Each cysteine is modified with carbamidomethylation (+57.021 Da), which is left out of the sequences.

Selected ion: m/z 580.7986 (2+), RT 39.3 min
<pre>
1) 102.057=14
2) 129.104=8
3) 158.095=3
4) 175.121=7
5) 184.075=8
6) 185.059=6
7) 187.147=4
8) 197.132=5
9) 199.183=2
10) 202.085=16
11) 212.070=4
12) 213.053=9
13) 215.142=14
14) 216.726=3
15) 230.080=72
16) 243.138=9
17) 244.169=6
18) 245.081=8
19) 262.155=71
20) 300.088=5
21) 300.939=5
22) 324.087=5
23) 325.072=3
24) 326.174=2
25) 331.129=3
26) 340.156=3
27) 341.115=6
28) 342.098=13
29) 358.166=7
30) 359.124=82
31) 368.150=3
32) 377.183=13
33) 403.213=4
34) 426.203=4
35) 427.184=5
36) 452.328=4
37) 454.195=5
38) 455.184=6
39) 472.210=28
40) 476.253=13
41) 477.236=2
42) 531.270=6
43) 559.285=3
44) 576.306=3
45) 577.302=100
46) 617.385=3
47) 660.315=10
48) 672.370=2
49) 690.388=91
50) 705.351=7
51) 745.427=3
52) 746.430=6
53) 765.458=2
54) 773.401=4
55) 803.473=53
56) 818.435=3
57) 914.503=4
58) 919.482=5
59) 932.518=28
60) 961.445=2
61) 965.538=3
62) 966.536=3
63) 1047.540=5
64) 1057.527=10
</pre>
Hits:
1) KAWEDWTPK (prob. 0.90)
PTMs: none; Monoisotopic mass: 1159.5662 Da; Error: +14.2 ppm; Share of listed intensity explained: 4%; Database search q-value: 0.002; Source protein: Foldase protein PrsA (prsA, A0AAW8RA13); Location: 129-137; Organism: Carnobacterium divergens; Precursor neutral mass: 1159.583 Da; Residues the ladder does not order: K1-A2, W3-T7, P8-K9
Assigned peaks: 244.17 -> y2, 472.21 -> y7-H2O++, 961.45 -> y7

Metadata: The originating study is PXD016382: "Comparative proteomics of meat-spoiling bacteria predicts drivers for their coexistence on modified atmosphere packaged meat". Recorded for this sample: material: bacterial cells; medium: meat simulation medium; time: exponential growth phase. The peptides result from digestion with trypsin. Fragmentation: HCD; instrument: Q Exactive HF-X.